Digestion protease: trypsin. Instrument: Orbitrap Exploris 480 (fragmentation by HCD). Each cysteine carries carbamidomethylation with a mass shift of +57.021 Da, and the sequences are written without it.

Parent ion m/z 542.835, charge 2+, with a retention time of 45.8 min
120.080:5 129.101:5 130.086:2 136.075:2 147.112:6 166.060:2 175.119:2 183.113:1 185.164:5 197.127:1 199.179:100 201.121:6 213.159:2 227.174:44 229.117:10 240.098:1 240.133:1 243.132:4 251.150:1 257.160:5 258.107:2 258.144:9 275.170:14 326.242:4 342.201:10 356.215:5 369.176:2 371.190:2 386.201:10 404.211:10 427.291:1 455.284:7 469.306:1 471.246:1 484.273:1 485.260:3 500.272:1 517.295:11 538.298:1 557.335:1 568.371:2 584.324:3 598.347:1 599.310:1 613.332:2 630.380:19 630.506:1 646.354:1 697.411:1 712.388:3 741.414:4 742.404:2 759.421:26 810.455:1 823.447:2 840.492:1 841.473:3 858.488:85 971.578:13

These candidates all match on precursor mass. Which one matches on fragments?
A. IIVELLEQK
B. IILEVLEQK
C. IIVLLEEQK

Chosen: A (IIVELLEQK).

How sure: 99%
What each peak is: 129.101: y1-H2O+; 130.086: y1-NH3+; 147.112: y1+; 185.164: int. IV-CO; 199.179: a2+; 201.121: int. VE-CO; 213.159: int. IV; 227.174: b2+; 229.117: int. VE; 240.098: int. EQ-H2O; 243.132: int. EL; 257.160: y2-H2O+; 258.107: int. EQ; 258.144: y2-NH3+; 275.170: y2+; 326.242: b3+; 342.201: int. IVE; 356.215: int. ELL; 371.190: int. LEQ; 386.201: y3-H2O+; 404.211: y3+; 427.291: a4+; 455.284: b4+; 484.273: int. LLEQ; 485.260: int. ELLE; 500.272: y4-NH3+; 517.295: y4+; 568.371: b5+; 630.380: y5+; 741.414: y6-H2O+; 759.421: y6+; 858.488: y7+; 971.578: y8+